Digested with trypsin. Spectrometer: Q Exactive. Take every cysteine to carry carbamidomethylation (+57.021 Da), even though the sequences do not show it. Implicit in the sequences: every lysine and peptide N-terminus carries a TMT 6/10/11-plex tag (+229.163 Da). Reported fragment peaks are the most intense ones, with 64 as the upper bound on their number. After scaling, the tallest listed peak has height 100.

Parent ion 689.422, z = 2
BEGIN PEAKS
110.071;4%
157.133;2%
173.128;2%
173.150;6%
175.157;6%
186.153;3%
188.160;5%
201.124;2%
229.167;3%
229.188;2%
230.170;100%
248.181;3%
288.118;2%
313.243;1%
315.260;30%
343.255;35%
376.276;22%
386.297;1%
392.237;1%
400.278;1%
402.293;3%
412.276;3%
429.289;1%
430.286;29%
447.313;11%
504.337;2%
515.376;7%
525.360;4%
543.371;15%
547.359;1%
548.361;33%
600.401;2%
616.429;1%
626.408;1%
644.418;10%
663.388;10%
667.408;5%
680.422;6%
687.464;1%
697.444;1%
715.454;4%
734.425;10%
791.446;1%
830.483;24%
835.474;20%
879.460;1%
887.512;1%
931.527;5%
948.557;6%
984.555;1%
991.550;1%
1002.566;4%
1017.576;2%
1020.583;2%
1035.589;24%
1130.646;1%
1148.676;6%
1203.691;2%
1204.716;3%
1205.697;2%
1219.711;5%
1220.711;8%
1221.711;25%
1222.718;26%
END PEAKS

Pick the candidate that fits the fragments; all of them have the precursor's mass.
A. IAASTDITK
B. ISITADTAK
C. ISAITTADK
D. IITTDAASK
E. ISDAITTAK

Candidate B. Match counts for b and y ions: 4 for A, 16 for B, 8 for C, 4 for D and 10 for E.

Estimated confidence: 0.99
Identified fragments:
230.170 → tag ion
343.255 → b(1)
548.361 → y(3)
315.260 → a(1)
430.286 → b(2)
1035.589 → y(8)
830.483 → b(6)
376.276 → y(1)
835.474 → y(6)
543.371 → b(3)
447.313 → y(2)
644.418 → b(4)
734.425 → y(5)
663.388 → y(4)
515.376 → a(3)
680.422 → precursor-H2O(2+)
948.557 → y(7)
931.527 → b(7)
715.454 → b(5)
1002.566 → b(8)
525.360 → b(3)-H2O
412.276 → b(2)-H2O
402.293 → a(2)
201.124 → internal-SI
1017.576 → y(8)-H2O
288.118 → internal-TAD
173.128 → internal-SI-CO
697.444 → b(5)-H2O
626.408 → b(4)-H2O
984.555 → b(8)-H2O
687.464 → a(5)